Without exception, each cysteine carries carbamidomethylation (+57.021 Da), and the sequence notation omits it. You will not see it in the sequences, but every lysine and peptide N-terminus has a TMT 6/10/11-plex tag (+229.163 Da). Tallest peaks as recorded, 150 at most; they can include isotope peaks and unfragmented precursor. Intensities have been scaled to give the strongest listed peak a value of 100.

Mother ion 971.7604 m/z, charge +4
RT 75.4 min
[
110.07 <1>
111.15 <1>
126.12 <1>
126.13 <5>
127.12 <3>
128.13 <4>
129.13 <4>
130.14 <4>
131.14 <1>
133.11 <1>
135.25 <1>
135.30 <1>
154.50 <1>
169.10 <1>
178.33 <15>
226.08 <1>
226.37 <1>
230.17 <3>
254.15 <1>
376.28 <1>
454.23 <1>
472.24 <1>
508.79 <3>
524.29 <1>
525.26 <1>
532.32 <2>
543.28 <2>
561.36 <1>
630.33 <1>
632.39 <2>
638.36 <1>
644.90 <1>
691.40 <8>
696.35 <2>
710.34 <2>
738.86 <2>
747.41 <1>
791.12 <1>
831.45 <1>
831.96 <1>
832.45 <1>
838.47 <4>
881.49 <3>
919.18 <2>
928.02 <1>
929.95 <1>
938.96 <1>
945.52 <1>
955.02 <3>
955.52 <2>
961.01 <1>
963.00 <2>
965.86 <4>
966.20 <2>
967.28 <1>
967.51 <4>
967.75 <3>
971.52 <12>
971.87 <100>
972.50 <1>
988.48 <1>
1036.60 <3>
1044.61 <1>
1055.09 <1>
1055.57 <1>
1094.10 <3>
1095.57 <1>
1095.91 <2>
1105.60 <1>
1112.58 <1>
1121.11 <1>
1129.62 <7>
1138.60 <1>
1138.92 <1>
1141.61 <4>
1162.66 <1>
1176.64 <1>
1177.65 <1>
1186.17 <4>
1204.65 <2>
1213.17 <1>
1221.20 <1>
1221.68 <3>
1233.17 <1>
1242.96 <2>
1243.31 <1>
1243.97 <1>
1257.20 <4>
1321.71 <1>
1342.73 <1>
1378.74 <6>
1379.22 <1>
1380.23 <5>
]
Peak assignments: reporter = 126.12, reporter = 126.13, reporter = 127.12, reporter = 128.13, reporter = 129.13, reporter = 130.14, reporter = 131.14, cleaved tag = 230.17, b5++ = 508.79, y4 = 532.32, b7++ = 630.33, b8++ = 710.34, b9++ = 738.86, y13++ = 831.96, y14++ = 881.49, b13-H2O++ = 929.95, b13++ = 938.96, y15++ = 955.02, precursor-NH3++++ = 967.51, precursor-NH3++++ isotope = 967.75, b14++ = 988.48, y17++ = 1055.09, y18++ = 1105.60, y8 = 1162.66, y20++ = 1204.65, y21++ = 1233.17, y10 = 1378.74
Putative peptide: AKENDENCGPTTTVFVGNISEKASDMLIR
P(correct): 0.90
Theoretical neutral mass: 3883.0064 Da; Intensity explained: 22%; Order taken from the database: A1-D5, E6-N7, P10-T11, G17-I19, S20-E21, K22-D25, M26-R29

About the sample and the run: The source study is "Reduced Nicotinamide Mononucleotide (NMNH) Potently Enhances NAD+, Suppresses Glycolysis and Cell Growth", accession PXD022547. Material from Homo sapiens was analysed. Sample conditions: material: cultured cells. The digesting enzyme was trypsin. Data were collected with HCD fragmentation on Orbitrap Fusion Lumos.